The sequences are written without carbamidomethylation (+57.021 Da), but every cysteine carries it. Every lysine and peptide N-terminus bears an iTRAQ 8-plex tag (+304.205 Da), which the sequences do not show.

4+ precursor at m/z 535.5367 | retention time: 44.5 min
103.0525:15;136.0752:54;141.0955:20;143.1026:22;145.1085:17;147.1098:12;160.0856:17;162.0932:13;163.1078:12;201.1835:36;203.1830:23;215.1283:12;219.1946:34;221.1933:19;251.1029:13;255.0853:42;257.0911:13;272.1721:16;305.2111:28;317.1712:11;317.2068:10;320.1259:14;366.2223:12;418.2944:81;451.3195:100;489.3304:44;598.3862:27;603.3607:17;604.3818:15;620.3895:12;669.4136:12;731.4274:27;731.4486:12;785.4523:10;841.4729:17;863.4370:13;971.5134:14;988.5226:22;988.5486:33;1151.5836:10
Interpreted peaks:
451.3195: y1
598.3862: y2
669.4136: y3
841.4729: y5
418.2944: b1
489.3304: b2
731.4274: b4
988.5486: b7
1151.5836: b8
785.4523: b5-NH3
971.5134: b7-NH3
136.0752: imm(Y)
305.2111: tag ion
Interpretation: LANQAADYFGDAFK
Confidence: 0.99
PTMs: only the fixed ones
Mass error: -3.8 ppm
Explained intensity: 49%
Source protein: Programmed cell death 6-interacting protein (Pdcd6ip, Q9WU78)
Residues: 216-229
Precursor neutral mass: 2138.118 Da

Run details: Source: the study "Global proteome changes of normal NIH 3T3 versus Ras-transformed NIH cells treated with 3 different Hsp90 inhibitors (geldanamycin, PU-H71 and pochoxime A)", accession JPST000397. The sample is from Mus musculus. Sample conditions: material: cultured fibroblast cells; time: 24 h treatment; medium: DMEM with 10% fetal bovine serum; mixed in run: normal NIH-3T3 and Ras-transformed NIH-3T3 cells treated with vehicle (DMSO), geldanamycin, PU-H71 or pochoxime A. Digestion of the proteins employed trypsin. Mass spectrometer used: TripleTOF 5600.